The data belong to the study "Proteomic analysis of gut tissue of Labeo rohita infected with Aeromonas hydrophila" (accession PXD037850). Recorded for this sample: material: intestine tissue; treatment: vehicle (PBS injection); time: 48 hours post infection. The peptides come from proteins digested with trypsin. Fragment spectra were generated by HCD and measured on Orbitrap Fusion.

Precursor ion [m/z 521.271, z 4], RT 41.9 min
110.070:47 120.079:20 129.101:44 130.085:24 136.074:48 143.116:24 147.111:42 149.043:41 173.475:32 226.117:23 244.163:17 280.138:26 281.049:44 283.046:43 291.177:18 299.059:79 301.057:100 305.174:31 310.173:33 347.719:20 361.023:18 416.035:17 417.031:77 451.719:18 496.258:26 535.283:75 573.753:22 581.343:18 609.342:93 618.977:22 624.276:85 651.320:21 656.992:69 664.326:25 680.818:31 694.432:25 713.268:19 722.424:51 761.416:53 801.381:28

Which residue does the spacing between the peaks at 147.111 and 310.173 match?
They sit 163.062 apart, and that matches tyrosine (Y) (residue mass 163.063).

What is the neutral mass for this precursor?
Multiplying (m/z − 1.00728) by 4 gives a neutral mass of 2081.055 Da.

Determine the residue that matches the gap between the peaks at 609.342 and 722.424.
Delta = 113.082; match: leucine or isoleucine (L/I) (residue mass 113.084).

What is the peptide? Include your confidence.
- LNRPQIITDETHEPQYK	0.99

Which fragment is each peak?
ion	m/z
y1	147.11
y2	310.17
y4	535.28
y5	664.33
y6	801.38
y7²⁺	451.72
y9²⁺	573.75
y10²⁺	624.28
y11²⁺	680.82
y15³⁺	618.98
y16³⁺	656.99
b5	609.34
b5²⁺	305.17
b6	722.42
y1-H2O	129.10
y1-NH3	130.09
a5	581.34
a6	694.43
int(PQ)	226.12
int(NRPQ)	496.26
imm. H	110.07
imm. Y	136.07

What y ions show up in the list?
y1, y2, y4, y5, y6, y7, y9, y10, y11, y15 and y16.

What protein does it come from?
Adipocyte plasma membrane-associated protein (ROHU_019922, A0A498NDS9), residues 12 to 28; the same sequence is also encoded elsewhere (other genes: 1).

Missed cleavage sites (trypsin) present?
Missed cleavages: none.